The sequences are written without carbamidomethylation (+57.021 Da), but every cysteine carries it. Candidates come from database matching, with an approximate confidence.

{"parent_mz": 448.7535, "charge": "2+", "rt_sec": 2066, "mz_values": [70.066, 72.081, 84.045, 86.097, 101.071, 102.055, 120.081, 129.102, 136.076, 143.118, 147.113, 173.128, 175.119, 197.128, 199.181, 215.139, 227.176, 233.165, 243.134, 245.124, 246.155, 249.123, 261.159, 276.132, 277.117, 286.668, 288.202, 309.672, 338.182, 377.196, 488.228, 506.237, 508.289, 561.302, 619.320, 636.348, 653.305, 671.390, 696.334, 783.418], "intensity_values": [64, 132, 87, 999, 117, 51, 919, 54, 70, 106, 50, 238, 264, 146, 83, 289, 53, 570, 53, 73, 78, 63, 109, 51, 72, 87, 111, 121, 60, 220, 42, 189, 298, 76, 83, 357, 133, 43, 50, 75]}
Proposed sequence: LFQGLYR
Confidence in the match: 98%
PTMs: none
Calculated monoisotopic mass: 895.4916 Da
Precursor error: +1.0 ppm
Bond coverage: 5 of 6
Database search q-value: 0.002
From protein: Insulin-like growth factor-binding protein complex acid labile subunit (PSYICH_LOCUS2469, A0A9P0CKG2)
Protein's organism: Psylliodes chrysocephalus
Neutral mass: 895.492 Da
Residues the ladder does not order: G4-L5
Matched peaks: imm(Q-NH3) 84.045; imm(L/I) 86.097; imm(Q) 101.071; imm(F) 120.081; imm(Y) 136.076; y1+ 175.119; a2+ 233.165; b2+ 261.159; int(FQ) 276.132; y2+ 338.182; y4+ 508.289; y5-NH3+ 619.320; y5+ 636.348; y6+ 783.418

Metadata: Sample from Psylliodes chrysocephalus. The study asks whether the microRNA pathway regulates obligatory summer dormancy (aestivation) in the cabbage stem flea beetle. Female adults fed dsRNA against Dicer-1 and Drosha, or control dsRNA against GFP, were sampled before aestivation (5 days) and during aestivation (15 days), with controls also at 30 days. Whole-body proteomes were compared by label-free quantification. Conditions of this sample: material: whole body, adult females (pool of 4). The digest was prepared with trypsin. MS/MS on Q Exactive, fragmentation by HCD.